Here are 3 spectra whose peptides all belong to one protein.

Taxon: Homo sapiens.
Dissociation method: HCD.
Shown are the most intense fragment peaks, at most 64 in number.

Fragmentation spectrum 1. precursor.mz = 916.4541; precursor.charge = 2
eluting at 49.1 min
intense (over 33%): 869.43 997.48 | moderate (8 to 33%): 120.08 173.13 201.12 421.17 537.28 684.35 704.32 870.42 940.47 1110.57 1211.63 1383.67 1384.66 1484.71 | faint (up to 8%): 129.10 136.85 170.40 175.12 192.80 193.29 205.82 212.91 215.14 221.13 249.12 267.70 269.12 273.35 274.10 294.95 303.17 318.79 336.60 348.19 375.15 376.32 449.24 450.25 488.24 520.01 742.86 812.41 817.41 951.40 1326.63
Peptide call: SLFTGDTLGAGQFSFQR 0.99
Peak annotations:
ion	m/z
y1	175.12
y2	303.17
y3	450.25
y4	537.28
y5	684.35
y6	812.41
y7	869.43
y8	940.47
y9	997.48
y10	1110.57
y11	1211.63
y12	1326.63
y13	1383.67
y14	1484.71
y14 2+	742.86
b2	201.12
b3	348.19
b4	449.24
b7-H2O	704.32
b8-H2O	817.41
a2	173.13
TL internal	215.14
FT-CO internal	221.13
FT internal	249.12
TGD internal	274.10
TGDT internal	375.15
FTGD internal	421.17
immonium F	120.08

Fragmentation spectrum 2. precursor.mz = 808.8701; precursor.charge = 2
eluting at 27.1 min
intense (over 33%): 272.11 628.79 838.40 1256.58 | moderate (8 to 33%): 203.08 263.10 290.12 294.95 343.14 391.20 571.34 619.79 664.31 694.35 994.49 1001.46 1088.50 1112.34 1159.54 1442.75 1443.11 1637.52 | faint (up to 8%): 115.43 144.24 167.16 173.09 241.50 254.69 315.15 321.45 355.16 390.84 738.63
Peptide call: MASAPASYGSTTTKPM[Oxidation] 0.99
Peak annotations:
ion	m/z
y2	263.10
y3	391.20
y6	694.35
y8	838.40
y9	1001.46
y10	1088.50
y11	1159.54
y12	1256.58
y12 2+	628.79
y13 2+	664.31
b2	203.08
b3	290.12
y12-H2O 2+	619.79
b3-H2O	272.11
b4-H2O	343.14

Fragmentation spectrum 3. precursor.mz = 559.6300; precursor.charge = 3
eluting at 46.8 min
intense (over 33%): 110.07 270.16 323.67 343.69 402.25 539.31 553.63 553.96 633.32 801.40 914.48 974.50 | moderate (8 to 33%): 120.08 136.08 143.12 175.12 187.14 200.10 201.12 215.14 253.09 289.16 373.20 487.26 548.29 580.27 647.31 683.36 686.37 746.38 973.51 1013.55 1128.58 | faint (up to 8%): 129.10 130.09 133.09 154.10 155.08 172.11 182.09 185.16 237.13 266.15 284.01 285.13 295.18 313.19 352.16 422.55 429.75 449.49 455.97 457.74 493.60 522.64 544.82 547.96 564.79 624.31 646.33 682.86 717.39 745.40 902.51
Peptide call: QALVHDVLDFHLNR 0.90
Peak annotations:
ion	m/z
y1	175.12
y2	289.16
y3	402.25
y4	539.31
y4 2+	270.16
y5	686.37
y5 2+	343.69
y6	801.40
y7	914.48
y7 2+	457.74
y8	1013.55
y9	1128.58
y9 2+	564.79
y10 2+	633.32
y11 2+	682.86
b2	200.10
b3	313.19
y10-H2O 2+	624.31
b2-H2O	182.09
b3-H2O	295.18
b5-H2O 2+	266.15
b6-H2O	646.33
b6-NH3	647.31
b6-H2O 2+	323.67
b7-H2O	745.40
b7-NH3	746.38
b7-H2O 2+	373.20
b8-H2O 2+	429.75
b9-H2O	973.51
b9-NH3	974.50
b9-H2O 2+	487.26
a2	172.11
precursor-H2O 3+	553.63
precursor-NH3 3+	553.96
VH internal	237.13
HD internal	253.09
FH internal	285.13
VHD internal	352.16
immonium H	110.07
immonium F	120.08

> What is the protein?
Sec1 family domain-containing protein 1 (SCFD1, Q8WVM8).

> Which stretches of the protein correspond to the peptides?
SLFTGDTLGAGQFSFQR (239-255), QALVHDVLDFHLNR (278-291), MASAPASYGSTTTKPM (502-517).

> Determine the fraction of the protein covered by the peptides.
7%, that is 47 of 642 residues.